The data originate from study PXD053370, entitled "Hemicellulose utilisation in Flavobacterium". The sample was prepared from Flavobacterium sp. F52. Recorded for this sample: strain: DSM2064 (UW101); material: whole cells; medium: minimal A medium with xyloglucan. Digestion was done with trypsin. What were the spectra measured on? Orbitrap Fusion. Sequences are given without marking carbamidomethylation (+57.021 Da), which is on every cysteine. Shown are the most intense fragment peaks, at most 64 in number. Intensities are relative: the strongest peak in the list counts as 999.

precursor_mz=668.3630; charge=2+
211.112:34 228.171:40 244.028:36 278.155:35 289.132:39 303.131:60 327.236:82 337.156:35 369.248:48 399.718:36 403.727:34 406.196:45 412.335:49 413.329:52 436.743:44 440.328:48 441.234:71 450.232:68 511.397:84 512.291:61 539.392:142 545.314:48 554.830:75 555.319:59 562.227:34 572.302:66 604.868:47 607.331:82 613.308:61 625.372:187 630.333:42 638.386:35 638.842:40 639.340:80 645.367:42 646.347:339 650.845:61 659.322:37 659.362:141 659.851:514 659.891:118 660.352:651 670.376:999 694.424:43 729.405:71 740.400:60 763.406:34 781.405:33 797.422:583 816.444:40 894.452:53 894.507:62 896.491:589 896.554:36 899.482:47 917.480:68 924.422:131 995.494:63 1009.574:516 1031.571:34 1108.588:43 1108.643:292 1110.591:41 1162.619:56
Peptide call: not identified